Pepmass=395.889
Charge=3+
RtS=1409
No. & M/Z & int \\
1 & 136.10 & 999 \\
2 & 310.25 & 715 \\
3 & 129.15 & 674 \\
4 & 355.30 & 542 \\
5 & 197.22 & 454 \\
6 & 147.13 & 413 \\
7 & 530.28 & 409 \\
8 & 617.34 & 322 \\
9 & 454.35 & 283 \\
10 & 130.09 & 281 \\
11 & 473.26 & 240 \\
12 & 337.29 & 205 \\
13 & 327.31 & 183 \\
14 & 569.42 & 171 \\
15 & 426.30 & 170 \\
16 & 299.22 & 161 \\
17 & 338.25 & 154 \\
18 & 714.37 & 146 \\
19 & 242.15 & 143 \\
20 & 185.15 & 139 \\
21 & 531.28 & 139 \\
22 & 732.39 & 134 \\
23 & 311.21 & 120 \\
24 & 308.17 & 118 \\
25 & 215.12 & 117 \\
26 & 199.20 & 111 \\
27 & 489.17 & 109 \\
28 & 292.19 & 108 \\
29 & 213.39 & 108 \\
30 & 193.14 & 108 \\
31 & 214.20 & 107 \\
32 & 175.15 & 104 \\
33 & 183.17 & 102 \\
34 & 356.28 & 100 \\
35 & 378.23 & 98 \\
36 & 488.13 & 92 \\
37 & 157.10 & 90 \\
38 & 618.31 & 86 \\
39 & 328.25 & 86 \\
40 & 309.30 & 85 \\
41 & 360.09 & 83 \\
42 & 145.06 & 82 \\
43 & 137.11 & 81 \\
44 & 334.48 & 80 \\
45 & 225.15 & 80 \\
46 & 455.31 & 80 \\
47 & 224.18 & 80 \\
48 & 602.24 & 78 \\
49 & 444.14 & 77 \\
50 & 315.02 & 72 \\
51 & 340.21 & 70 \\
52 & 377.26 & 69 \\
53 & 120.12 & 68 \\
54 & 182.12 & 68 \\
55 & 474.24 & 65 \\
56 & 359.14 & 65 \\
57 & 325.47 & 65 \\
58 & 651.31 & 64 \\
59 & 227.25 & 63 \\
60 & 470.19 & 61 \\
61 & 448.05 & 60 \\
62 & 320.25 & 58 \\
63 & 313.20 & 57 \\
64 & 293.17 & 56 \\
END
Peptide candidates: {"KILVDSGYYK": "secure, 99%"}
Modified residues: none
Formula: C56H88N12O16
Calculated monoisotopic mass: 1184.6441 Da
Backbone bonds with an ion: 8 of 9
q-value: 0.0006
Protein: Putative solute-binding component of ABC transporter (Ccel_1987, B8I3J2)
Residues: 364-373
Protein's organism: Ruminiclostridium cellulolyticum
Annotation: 129.15 y1-H2O+; 136.10 Imm-Y; 147.13 y1+; 224.18 b2-H2O+; 225.15 b2-NH3+; 242.15 b2+; 292.19 y2-H2O+; 310.25 y2+; 327.31 a3+; 337.29 b3-H2O+; 355.30 b3+; 356.28 b3+ isotope; 454.35 b4+; 455.31 b4+ isotope; 473.26 y3+; 474.24 y3+ isotope; 530.28 y4+; 531.28 y4+ isotope; 569.42 b5+; 617.34 y5+; 618.31 y5+ isotope; 732.39 y6+

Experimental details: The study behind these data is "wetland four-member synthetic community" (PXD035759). Experimental condition: organism: Ruminiclostridium cellulolyticum + Desulfovibrio vulgaris + Methanospirillum hungatei + Methanosaeta concilii; strain: H10 + Hildenborough + JF-1 + GP6; material: cells (quad-culture cell pellet); medium: modified VM medium with 10 g/L cellulose. Digestion protease: trypsin. Acquired on LTQ Orbitrap Elite with HCD. Fragment masses are of low resolution, good to about 0.5 m/z.